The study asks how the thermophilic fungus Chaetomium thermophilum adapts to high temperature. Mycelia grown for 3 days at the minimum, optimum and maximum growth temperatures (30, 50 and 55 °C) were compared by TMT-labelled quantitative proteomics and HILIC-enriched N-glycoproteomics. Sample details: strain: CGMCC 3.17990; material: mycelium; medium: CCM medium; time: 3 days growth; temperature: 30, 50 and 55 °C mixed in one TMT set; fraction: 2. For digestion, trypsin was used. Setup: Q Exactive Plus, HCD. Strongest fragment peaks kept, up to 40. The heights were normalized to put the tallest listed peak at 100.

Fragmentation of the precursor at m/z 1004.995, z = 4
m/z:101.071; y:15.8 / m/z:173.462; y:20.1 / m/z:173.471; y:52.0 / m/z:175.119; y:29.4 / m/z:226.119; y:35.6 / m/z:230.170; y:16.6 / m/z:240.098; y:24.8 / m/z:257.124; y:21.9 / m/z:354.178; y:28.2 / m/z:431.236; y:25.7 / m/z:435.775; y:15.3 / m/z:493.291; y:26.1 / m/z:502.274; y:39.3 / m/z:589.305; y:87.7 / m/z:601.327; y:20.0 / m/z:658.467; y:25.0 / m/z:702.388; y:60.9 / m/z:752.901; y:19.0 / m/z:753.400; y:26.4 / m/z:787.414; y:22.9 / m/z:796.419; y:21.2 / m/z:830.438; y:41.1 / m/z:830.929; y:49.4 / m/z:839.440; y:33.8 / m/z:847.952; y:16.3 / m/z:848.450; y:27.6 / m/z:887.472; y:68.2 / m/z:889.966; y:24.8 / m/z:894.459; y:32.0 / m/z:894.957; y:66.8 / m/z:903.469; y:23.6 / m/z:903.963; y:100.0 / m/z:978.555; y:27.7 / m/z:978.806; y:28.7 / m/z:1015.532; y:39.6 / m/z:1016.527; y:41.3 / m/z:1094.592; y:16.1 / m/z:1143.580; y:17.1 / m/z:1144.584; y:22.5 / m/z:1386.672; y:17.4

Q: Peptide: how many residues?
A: Number of residues: 32.

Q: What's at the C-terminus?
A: R, that is, arginine.

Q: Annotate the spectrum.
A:
m/z 175.119: y1
m/z 431.236: y3
m/z 502.274: y4
m/z 589.305: y5
m/z 702.388: y6
m/z 830.438: y7
m/z 887.472: y8
m/z 1015.532: y9
m/z 1143.580: y10
m/z 1386.672: y12
m/z 658.467: b2
m/z 435.775: b4^2
m/z 493.291: b5^2
m/z 601.327: b7^2
m/z 752.901: b10^2
m/z 796.419: b11^2
m/z 903.963: b13^2
m/z 1016.527: b15^2
m/z 1144.584: b17^2
m/z 787.414: b11-H2O^2
m/z 830.929: b12-H2O^2
m/z 894.957: b13-H2O^2
m/z 226.119: int QP
m/z 257.124: int QQ
m/z 354.178: int QPQ
m/z 101.071: imm. Q
m/z 230.170: cleaved tag
m/z 753.400: b10^2 iso1

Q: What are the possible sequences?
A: [TMT6plex]-AK[TMT6plex]PN[Deamidated]DSETTTSSQPQQQQSQDQQQGQLSAQQR
Certainty: highly likely

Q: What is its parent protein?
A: Mitochondrial respiratory chain complexes assembly protein rca1-like protein (CTHT_0029080, G0S820, Chaetomium thermophilum), residues 170 to 201.

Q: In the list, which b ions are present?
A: b2, b4, b5, b7, b10, b11, b13, b15 and b17.